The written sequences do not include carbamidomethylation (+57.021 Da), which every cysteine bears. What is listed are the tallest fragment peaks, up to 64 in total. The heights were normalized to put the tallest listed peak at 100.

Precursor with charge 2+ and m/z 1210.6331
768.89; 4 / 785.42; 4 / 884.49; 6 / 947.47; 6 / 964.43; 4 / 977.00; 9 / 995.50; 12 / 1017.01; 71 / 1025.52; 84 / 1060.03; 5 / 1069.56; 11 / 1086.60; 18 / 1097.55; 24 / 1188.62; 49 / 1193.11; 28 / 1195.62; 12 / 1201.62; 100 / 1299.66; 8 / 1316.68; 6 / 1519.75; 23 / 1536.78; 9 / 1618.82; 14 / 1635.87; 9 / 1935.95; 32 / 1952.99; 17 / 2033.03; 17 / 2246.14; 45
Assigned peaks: 768.89 is y14++, 785.42 is b8, 884.49 is b9, 977.00 is y18++, 1017.01 is y19-NH3++, 1025.52 is y19++, 1060.03 is y20-H2O++, 1086.60 is y10, 1097.55 is y21++, 1201.62 is parent-H2O++, 1299.66 is y12-NH3, 1316.68 is y12, 1519.75 is y14-NH3, 1536.78 is y14, 1618.82 is y15-NH3, 1935.95 is y18-NH3, 1952.99 is y18, 2246.14 is b22
Ranked matches:
1. LIGSPPGYVGYTEGGQLTEAVRR | highly likely, 90%
Modifications: none
Formula: C107H170N30O34
Calculated mass: 2419.2496 Da
Share of listed intensity explained: 76%
Bond coverage: 8 of 22
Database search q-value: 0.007
Residues whose order the peaks leave open: G3-S4, P6-Y8, G10-Y11, T12-E13, G14-R22

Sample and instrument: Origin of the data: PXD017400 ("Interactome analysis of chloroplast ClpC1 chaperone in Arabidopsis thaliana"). This one is from Arabidopsis thaliana. Conditions of this sample: material: rosette leaf, StrepTactin affinity eluate. Protease used: trypsin. Spectra were acquired on Q Exactive.